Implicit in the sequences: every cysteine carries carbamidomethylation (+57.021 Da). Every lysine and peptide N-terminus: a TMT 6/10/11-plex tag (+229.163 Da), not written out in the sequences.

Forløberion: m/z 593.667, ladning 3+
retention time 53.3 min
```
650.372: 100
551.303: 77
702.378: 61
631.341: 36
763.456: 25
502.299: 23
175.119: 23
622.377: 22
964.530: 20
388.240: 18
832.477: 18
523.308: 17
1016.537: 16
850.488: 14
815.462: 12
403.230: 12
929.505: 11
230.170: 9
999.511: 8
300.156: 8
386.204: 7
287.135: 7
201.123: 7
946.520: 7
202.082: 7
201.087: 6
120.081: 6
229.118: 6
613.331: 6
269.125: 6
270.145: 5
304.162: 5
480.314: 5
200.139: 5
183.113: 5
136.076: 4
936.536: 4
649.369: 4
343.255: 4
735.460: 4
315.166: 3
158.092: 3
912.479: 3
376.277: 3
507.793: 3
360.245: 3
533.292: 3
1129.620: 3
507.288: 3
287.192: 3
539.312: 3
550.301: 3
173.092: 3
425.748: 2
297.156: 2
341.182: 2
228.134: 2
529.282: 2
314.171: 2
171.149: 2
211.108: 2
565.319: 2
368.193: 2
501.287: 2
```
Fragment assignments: {"175.119": "y1 +R", "304.162": "y2 +E", "403.230": "y3 +V", "502.299": "y4 +V", "631.341": "y5 +E", "702.378": "y6 +A", "815.462": "y7 +L", "929.505": "y8 +N", "1016.537": "y9 +S", "1129.620": "y10 +L", "565.319": "y10²⁺", "287.192": "b1 +G", "388.240": "b2 +T", "551.303": "b3 +Y", "650.372": "b4 +V", "763.456": "b5 +L", "850.488": "b6 +S", "964.530": "b7 +N", "158.092": "y1-NH3", "287.135": "y2-NH3", "386.204": "y3-NH3", "613.331": "y5-H2O", "912.479": "y8-NH3", "999.511": "y9-NH3", "533.292": "b3-H2O", "832.477": "b6-H2O", "946.520": "b7-H2O", "360.245": "a2", "523.308": "a3", "622.377": "a4", "735.460": "a5", "936.536": "a7", "173.092": "internal AE-CO", "183.113": "internal LS-H2O", "200.139": "internal NL-CO", "201.087": "internal AE", "201.123": "internal LS", "202.082": "internal SN", "211.108": "internal EV-H2O", "228.134": "internal NL", "229.118": "internal EV", "297.156": "internal LSN-H2O", "300.156": "internal AEV", "314.171": "internal LAE", "315.166": "internal LSN", "136.076": "imm. Y", "230.170": "tag ion"}
Assignment: GTYVLSNLAEVVER
Reliability: 99%
Could also be: none
Formula: C76[13C]4H132N19[15N]O25 | Monoisotopic mass: 1777.9777 Da | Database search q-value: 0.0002 | Source protein: F-box protein 22 (Fbxo22, Q32Q88) | Organism: Rattus norvegicus | Precursor neutral mass: 1777.979 Da | Order taken from the database: none

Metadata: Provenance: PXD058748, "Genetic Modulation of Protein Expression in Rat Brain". Organism(s): Rattus norvegicus. enzyme=trypsin. Mass spectrometer Orbitrap Fusion, fragmentation HCD.